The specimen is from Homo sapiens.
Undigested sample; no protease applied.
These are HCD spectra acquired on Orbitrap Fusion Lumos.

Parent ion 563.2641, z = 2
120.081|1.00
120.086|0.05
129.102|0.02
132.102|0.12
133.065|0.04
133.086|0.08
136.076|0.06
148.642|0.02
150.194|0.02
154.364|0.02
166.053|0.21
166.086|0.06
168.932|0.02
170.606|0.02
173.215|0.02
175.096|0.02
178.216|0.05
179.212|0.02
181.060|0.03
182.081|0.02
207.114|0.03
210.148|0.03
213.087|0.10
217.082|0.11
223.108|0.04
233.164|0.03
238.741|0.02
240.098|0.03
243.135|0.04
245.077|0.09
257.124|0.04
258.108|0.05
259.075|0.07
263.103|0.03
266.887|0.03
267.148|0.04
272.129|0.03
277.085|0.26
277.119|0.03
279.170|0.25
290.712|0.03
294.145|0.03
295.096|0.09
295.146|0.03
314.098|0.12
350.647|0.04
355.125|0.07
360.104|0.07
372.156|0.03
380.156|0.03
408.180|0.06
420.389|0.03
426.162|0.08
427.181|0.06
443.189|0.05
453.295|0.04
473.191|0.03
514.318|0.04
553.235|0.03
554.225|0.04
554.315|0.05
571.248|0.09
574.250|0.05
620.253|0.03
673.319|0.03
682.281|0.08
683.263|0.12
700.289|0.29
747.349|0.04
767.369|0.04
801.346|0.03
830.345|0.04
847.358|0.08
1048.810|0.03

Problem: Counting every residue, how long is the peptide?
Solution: The peptide is 9 residues long.

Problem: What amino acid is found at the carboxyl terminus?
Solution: Leucine or isoleucine (L/I).

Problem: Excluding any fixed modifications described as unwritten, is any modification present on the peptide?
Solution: No, none.

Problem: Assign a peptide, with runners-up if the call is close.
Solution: QQDAQEFFL, 99%

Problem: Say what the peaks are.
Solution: imm(F) at 120.081, y1 at 132.102, b2-NH3 at 240.098, b2 at 257.124, int(QE) at 258.108, int(FF-CO) at 267.148, int(EF) at 277.119, y2 at 279.170, int(FF) at 295.146, b3-NH3 at 355.125, b4-NH3 at 426.162, b4 at 443.189, b5-H2O at 553.235, b5-NH3 at 554.225, b5 at 571.248, b6-H2O at 682.281, b6-NH3 at 683.263, b6 at 700.289, b7 at 847.358

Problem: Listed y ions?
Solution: y1 and y2.